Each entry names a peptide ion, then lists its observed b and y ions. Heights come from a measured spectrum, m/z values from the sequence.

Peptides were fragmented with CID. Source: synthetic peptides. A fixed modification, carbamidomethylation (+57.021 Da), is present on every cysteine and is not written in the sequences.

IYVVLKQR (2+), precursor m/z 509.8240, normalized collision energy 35
175.1190|5.00 = y(1) / 272.6819|2.00 = y(4)^2+ / 277.1547|60.99 = b(2) / 303.1775|25.00 = y(2)
322.2161|7.00 = y(5)^2+ / 371.7503|79.98 = y(6)^2+ / 376.2231|35.01 = b(3) / 431.2725|43.99 = y(3)
453.2820|50.00 = y(7)^2+ / 475.2915|21.00 = b(4) / 544.3566|66.99 = y(4) / 588.3755|11.00 = b(5)
643.4250|85.99 = y(5) / 716.4705|2.00 = b(6) / 742.4934|100.00 = y(6) / 844.5291|5.00 = b(7)
905.5567|7.00 = y(7)

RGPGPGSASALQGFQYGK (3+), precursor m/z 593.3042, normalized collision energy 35
204.1343|9.00 = y(2) / 367.1976|32.01 = y(3) / 368.2041|7.00 = b(4) / 384.1934|4.00 = b(9)^2+
414.2060|10.00 = y(7)^2+ / 419.7119|22.00 = b(10)^2+ / 465.2568|1.00 = b(5) / 470.7480|14.00 = y(8)^2+
476.2540|100.00 = b(11)^2+ / 495.2562|14.00 = y(4) / 506.2665|5.00 = y(9)^2+ / 522.2783|3.00 = b(6)
540.2833|93.02 = b(12)^2+ / 549.7825|11.00 = y(10)^2+ / 568.7940|40.99 = b(13)^2+ / 585.3011|8.00 = y(11)^2+
609.3104|2.00 = b(7) / 628.8171|2.00 = y(12)^2+ / 642.3246|40.99 = y(5) / 680.3475|5.00 = b(8)
699.3461|81.98 = y(6) / 706.3575|70.02 = b(15)^2+ / 767.3795|6.00 = b(9) / 782.8914|4.00 = y(16)^2+
787.8892|73.00 = b(16)^2+ / 811.4021|4.00 = y(17)^2+ / 816.3999|26.00 = b(17)^2+ / 827.4046|40.99 = y(7)
838.4166|17.00 = b(10) / 940.4887|12.00 = y(8) / 951.5007|6.00 = b(11) / 1011.5258|3.00 = y(9)
1098.5579|1.00 = y(10)

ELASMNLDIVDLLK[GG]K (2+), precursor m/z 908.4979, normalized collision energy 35
314.1711|4.00 = b(3) / 389.2507|29.00 = y(2) / 401.2031|4.00 = b(4) / 471.8028|8.00 = y(7)^2+
502.3347|26.00 = y(3) / 529.3162|2.00 = y(8)^2+ / 532.2435|7.00 = b(5) / 585.8583|3.00 = y(9)^2+
615.4188|54.00 = y(4) / 642.8797|5.00 = y(10)^2+ / 646.2865|12.00 = b(6) / 708.4000|11.00 = y(11)^2+
730.4457|87.99 = y(5) / 751.9160|40.99 = y(12)^2+ / 759.3705|17.00 = b(7) / 787.4346|79.00 = y(13)^2+
829.5142|100.00 = y(6) / 835.4451|11.00 = b(14)^2+ / 843.9766|27.00 = y(14)^2+ / 874.3975|27.00 = b(8)
942.5983|47.00 = y(7) / 987.4816|9.00 = b(9) / 1057.6252|99.02 = y(8) / 1086.5499|15.00 = b(10)
1170.7092|41.99 = y(9) / 1201.5769|14.00 = b(11) / 1284.7522|91.99 = y(10) / 1314.6610|9.00 = b(12)
1415.7926|24.00 = y(11) / 1427.7450|7.00 = b(13) / 1502.8247|15.00 = y(12) / 1573.8618|6.00 = y(13)
1669.8829|14.00 = b(14) / 1686.9459|1.00 = y(14)

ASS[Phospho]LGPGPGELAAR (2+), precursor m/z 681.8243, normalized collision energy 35
246.1561|6.00 = y(2) / 317.1932|11.00 = y(3) / 326.0748|4.00 = b(3) / 357.2007|4.00 = y(7)^2+
385.7114|1.00 = y(8)^2+ / 430.2773|14.00 = y(4) / 434.2378|46.00 = y(9)^2+ / 439.1588|1.00 = b(4)
462.7485|16.00 = y(10)^2+ / 496.1803|9.00 = b(5) / 519.2905|15.00 = y(11)^2+ / 559.3198|8.00 = y(5)
602.7897|13.00 = y(12)^2+ / 616.3413|5.00 = y(6) / 646.3057|4.00 = y(13)^2+ / 713.3940|31.01 = y(7)
770.4155|4.00 = y(8) / 804.3287|1.00 = b(9) / 867.4683|93.02 = y(9) / 924.4897|100.00 = y(10)
933.3713|3.00 = b(10) / 1037.5739|11.00 = y(11) / 1046.4554|3.00 = b(11) / 1117.4926|2.00 = b(12)
1188.5297|2.00 = b(13)

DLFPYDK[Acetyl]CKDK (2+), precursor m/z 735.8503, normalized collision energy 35
229.1183|2.00 = b(2) / 262.1397|3.00 = y(2) / 376.1867|10.00 = b(3) / 390.2347|1.00 = y(3)
499.7342|2.00 = y(7)^2+ / 548.2606|100.00 = y(8)^2+ / 550.2654|3.00 = y(4) / 605.2841|2.00 = b(9)^2+
621.7948|81.01 = y(9)^2+ / 636.3028|1.00 = b(5) / 662.7975|2.00 = b(10)^2+ / 678.3369|50.98 = y(10)^2+
720.3709|22.00 = y(5) / 751.3297|3.00 = b(6) / 835.3978|8.00 = y(6) / 921.4352|1.00 = b(7)
998.4612|8.00 = y(7) / 1081.4659|2.00 = b(8) / 1095.5139|93.99 = y(8) / 1209.5609|1.00 = b(9)
1242.5823|3.00 = y(9) / 1324.5878|7.00 = b(10)

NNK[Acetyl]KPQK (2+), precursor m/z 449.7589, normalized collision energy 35
229.0931|2.00 = b(2) / 372.2242|100.00 = y(3) / 392.7374|6.00 = y(6)^2+ / 399.1987|6.00 = b(3)
500.3191|3.00 = y(4) / 670.4246|3.00 = y(5) / 752.4050|1.00 = b(6)

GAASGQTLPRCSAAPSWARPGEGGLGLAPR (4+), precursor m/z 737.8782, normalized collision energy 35
287.1350|2.00 = b(4) / 342.2136|1.00 = y(7)^2+ / 343.2088|1.00 = y(3) / 344.1565|3.00 = b(5)
456.2929|2.00 = y(4) / 470.2540|2.00 = b(10)^2+ / 472.2150|4.00 = b(6) / 479.5967|1.00 = y(14)^3+
512.2827|2.00 = y(11)^2+ / 513.3143|3.00 = y(5) / 540.9584|40.99 = y(16)^3+ / 550.2693|4.00 = b(11)^2+
564.6374|10.00 = y(17)^3+ / 573.2627|5.00 = b(7) / 590.3333|3.00 = y(12)^2+ / 593.7853|3.00 = b(12)^2+
625.8518|7.00 = y(13)^2+ / 626.3984|1.00 = y(6) / 629.3038|15.00 = b(13)^2+ / 642.6515|2.00 = b(19)^3+
664.8224|42.99 = b(14)^2+ / 670.6707|9.00 = y(20)^3+ / 675.0024|4.00 = b(20)^3+ / 683.4199|6.00 = y(7)
686.3468|13.00 = b(8) / 694.0096|6.00 = b(21)^3+ / 713.3488|7.00 = b(15)^2+ / 718.8915|6.00 = y(14)^2+
722.7043|10.00 = y(21)^3+ / 755.0553|98.00 = y(22)^3+ / 756.0309|47.00 = b(23)^3+ / 756.8648|4.00 = b(16)^2+
762.4075|6.00 = y(15)^2+ / 775.0381|2.00 = b(24)^3+ / 783.3995|3.00 = b(9) / 792.7499|34.01 = y(23)^3+
810.9339|100.00 = y(16)^2+ / 826.4325|54.98 = y(24)^3+ / 831.7399|2.00 = b(26)^3+ / 846.4525|32.01 = y(17)^2+
849.9045|3.00 = b(17)^2+ / 869.4839|27.00 = y(9) / 881.9710|14.00 = y(18)^2+ / 885.4230|4.00 = b(18)^2+
888.1259|58.01 = y(26)^3+ / 893.1136|2.00 = b(28)^3+ / 917.1365|52.98 = y(27)^3+ / 925.4870|8.00 = y(19)^2+
926.5054|5.00 = y(10) / 939.5007|5.00 = b(10) / 940.8156|33.01 = y(28)^3+ / 964.4946|2.00 = y(29)^3+
1005.5023|5.00 = y(20)^2+ / 1023.5582|2.00 = y(11) / 1040.5107|2.00 = b(21)^2+ / 1133.5427|2.00 = b(23)^2+
1162.0535|1.00 = b(24)^2+ / 1328.6376|4.00 = b(14)

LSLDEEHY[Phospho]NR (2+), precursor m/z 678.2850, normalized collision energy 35
201.1234|1.00 = b(2) / 289.1619|3.00 = y(2) / 412.6929|3.00 = b(7)^2+ / 429.2344|3.00 = b(4)
464.1714|2.00 = y(6)^2+ / 521.6849|12.00 = y(7)^2+ / 532.1915|12.00 = y(3) / 558.2770|1.00 = b(5)
578.2270|28.00 = y(8)^2+ / 591.2292|2.00 = b(9)^2+ / 621.7430|24.00 = y(9)^2+ / 669.2504|100.00 = y(4)
798.2930|2.00 = y(5) / 824.3785|5.00 = b(7) / 927.3356|5.00 = y(6) / 1042.3625|8.00 = y(7)
1067.4081|3.00 = b(8) / 1155.4467|2.00 = y(8) / 1181.4510|2.00 = b(9)

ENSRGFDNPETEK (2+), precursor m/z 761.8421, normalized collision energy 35
276.1554|4.00 = y(2) / 359.1743|2.00 = y(6)^2+ / 377.2031|14.00 = y(3) / 487.2259|4.00 = b(4)
506.2457|2.00 = y(4) / 509.2229|2.00 = b(9)^2+ / 573.7441|2.00 = b(10)^2+ / 596.7833|3.00 = y(10)^2+
603.2985|23.00 = y(5) / 624.2680|3.00 = b(11)^2+ / 640.2993|2.00 = y(11)^2+ / 688.7893|6.00 = b(12)^2+
691.3158|6.00 = b(6) / 697.3207|33.01 = y(12)^2+ / 717.3414|85.01 = y(6) / 806.3428|100.00 = b(7)
832.3683|4.00 = y(7) / 920.3857|37.01 = b(8) / 1017.4385|3.00 = b(9) / 1036.4581|9.00 = y(9)
1146.4811|27.00 = b(10) / 1247.5287|10.00 = b(11) / 1376.5713|18.01 = b(12)

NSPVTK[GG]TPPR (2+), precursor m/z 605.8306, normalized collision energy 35
272.1717|1.00 = y(2) / 299.1350|1.00 = b(3) / 369.2245|24.00 = y(3) / 398.2034|2.00 = b(4)
407.2325|1.00 = y(6)^2+ / 470.2722|11.00 = y(4) / 499.2511|3.00 = b(5) / 505.2931|100.00 = y(8)^2+
548.8091|12.00 = y(9)^2+ / 712.4100|5.00 = y(5) / 741.3890|4.00 = b(6) / 813.4577|8.00 = y(6)
842.4366|14.00 = b(7) / 912.5261|1.00 = y(7) / 1009.5789|8.00 = y(8)

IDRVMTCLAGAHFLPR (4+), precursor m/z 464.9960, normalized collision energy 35
229.1183|3.00 = b(2) / 242.6475|2.00 = b(4)^2+ / 272.1717|3.00 = y(2) / 290.1645|1.00 = y(8)^3+
308.1678|5.00 = b(5)^2+ / 327.8591|6.00 = y(9)^3+ / 335.1952|6.00 = y(5)^2+ / 358.6916|8.00 = b(6)^2+
370.7137|3.00 = y(6)^2+ / 381.2027|18.99 = y(10)^3+ / 385.2194|6.00 = b(3) / 399.2245|32.01 = y(7)^2+
414.8853|18.99 = y(11)^3+ / 434.7430|100.00 = y(8)^2+ / 438.7069|10.00 = b(7)^2+ / 442.5533|6.00 = b(12)^3+
484.2878|3.00 = b(4) / 491.2851|45.00 = y(9)^2+ / 491.5761|36.01 = b(13)^3+ / 495.2490|6.00 = b(8)^2+
530.7675|5.00 = b(9)^2+ / 532.3242|8.00 = y(4) / 543.6219|9.00 = y(14)^3+ / 571.3004|46.00 = y(10)^2+
581.9642|91.02 = y(15)^3+ / 615.3283|9.00 = b(5) / 621.8242|33.01 = y(11)^2+ / 669.3831|3.00 = y(5)
687.3445|3.00 = y(12)^2+ / 716.3760|6.00 = b(6) / 797.4417|2.00 = y(7) / 876.4066|5.00 = b(7)

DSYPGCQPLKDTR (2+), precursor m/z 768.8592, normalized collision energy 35
276.1666|50.98 = y(2) / 391.1936|4.00 = y(3) / 509.2609|2.00 = y(8)^2+ / 519.2885|4.00 = y(4)
537.7717|2.00 = y(9)^2+ / 586.2980|100.00 = y(10)^2+ / 632.3726|1.00 = y(5) / 667.8297|17.00 = y(11)^2+
680.2344|1.00 = b(6) / 711.3457|58.98 = y(12)^2+ / 729.4254|31.01 = y(6) / 808.2930|2.00 = b(7)
857.4839|7.00 = y(7) / 1017.5146|4.00 = y(8) / 1018.4299|2.00 = b(9) / 1074.5360|7.00 = y(9)
1146.5248|6.00 = b(10) / 1171.5889|24.00 = y(10) / 1261.5518|49.00 = b(11)

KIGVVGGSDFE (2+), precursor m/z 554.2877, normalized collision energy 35
242.1863|7.00 = b(2) / 277.6867|4.00 = b(6)^2+ / 295.1288|30.00 = y(2) / 299.2078|3.00 = b(3)
398.2762|62.99 = b(4) / 407.2269|7.00 = b(9)^2+ / 410.1558|5.00 = y(3) / 480.7611|21.00 = b(10)^2+
497.1878|93.02 = y(4) / 611.2308|77.98 = y(6) / 698.4196|15.00 = b(8) / 710.2991|85.01 = y(7)
809.3676|4.00 = y(8) / 813.4465|52.00 = b(9) / 866.3890|18.01 = y(9) / 960.5149|100.00 = b(10)
979.4731|2.00 = y(10)

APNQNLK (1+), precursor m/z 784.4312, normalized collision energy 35
260.1969|2.00 = y(2) / 283.1401|2.00 = b(3) / 374.2398|20.00 = y(3) / 411.1987|18.99 = b(4)
502.2984|50.00 = y(4) / 525.2416|37.01 = b(5) / 616.3413|100.00 = y(5) / 638.3256|87.99 = b(6)
713.3940|30.00 = y(6)